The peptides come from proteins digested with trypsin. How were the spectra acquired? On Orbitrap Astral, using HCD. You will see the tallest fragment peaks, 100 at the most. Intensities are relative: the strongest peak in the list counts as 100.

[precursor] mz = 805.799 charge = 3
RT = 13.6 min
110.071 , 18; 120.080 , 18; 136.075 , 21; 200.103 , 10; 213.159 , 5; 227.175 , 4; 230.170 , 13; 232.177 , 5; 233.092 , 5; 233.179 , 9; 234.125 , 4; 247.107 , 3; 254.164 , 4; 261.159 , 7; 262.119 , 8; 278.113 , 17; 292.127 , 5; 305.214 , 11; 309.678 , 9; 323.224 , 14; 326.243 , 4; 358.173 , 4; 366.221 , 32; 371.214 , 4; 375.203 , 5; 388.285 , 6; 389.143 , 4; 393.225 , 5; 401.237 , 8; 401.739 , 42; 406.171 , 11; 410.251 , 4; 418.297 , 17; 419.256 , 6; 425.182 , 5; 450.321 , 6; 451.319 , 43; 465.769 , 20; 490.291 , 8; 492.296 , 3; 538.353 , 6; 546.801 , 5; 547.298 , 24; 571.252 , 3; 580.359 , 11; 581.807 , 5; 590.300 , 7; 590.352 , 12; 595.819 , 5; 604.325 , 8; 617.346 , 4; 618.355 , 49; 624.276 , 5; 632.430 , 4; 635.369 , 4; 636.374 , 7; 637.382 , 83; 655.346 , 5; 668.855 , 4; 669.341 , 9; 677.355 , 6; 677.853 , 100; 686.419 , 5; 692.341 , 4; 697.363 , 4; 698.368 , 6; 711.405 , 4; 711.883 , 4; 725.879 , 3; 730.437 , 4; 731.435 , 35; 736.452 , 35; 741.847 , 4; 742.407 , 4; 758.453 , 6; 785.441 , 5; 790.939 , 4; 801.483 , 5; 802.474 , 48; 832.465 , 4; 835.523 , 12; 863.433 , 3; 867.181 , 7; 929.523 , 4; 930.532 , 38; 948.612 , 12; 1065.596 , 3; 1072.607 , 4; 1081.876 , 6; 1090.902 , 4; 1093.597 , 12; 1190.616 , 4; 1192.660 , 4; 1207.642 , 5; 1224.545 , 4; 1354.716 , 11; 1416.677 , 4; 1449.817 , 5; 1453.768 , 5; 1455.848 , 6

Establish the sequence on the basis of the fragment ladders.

Precursor neutral mass is 2414.375 Da (m/z 805.799, charge state 3+).

In the y series, reading runs from the C-terminus and begins at water plus a proton (19.018):
y1 451.319: +432.301 = K(+304.21)
y2 580.359: +129.040 = E
y3 637.382: +57.023 = G
y4 736.452: +99.070 = V
y5 835.523: +99.071 = V
y6 948.612: +113.089 = L/I
Last y -> MH+ (whole peptide): 1466.77 = a gap of unknown composition

For the b series, read from the N-terminus and start from a proton (1.007):
b1 419.256: +418.249 = N with the terminal +304.21
b2 490.291: +71.035 = A
b3 618.355: +128.064 = Q
b4 731.435: +113.080 = L/I
b5 802.474: +71.039 = A
b6 930.532: +128.058 = Q
b7 1093.597: +163.065 = Y
b8 1207.642: +114.045 = N
b9 1354.716: +147.074 = F

The complement of y 948.612 lies 113.06 from b 1354.716: L/I

Assigned peptide (tmtpro)-NAQLAQYNFILVVGEK(tmtpro), theoretical mass 2414.382 Da. The mass differences alone cannot distinguish L from I.

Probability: 99%
Labelled peaks: 120.080 (immonium F), 136.075 (immonium Y), 200.103 (internal-AQ), 213.159 (internal-LV), 227.175 (internal-IL), 234.125 (internal-NF-CO), 261.159 (internal-FI), 262.119 (internal-NF), 278.113 (internal-YN), 292.127 (internal-QY), 305.214 (intact tag), 326.243 (internal-ILV), 375.203 (internal-NFI), 406.171 (internal-QYN), 419.256 (b(1)), 425.182 (internal-YNF), 451.319 (y(1)), 490.291 (b(2)), 580.359 (y(2)), 590.352 (a(3)), 618.355 (b(3)), 637.382 (y(3)), 731.435 (b(4)), 736.452 (y(4)), 785.441 (b(5)-NH3), 802.474 (b(5)), 835.523 (y(5)), 930.532 (b(6)), 948.612 (y(6)), 1065.596 (a(7)), 1093.597 (b(7)), 1190.616 (b(8)-NH3), 1207.642 (b(8)), 1354.716 (b(9))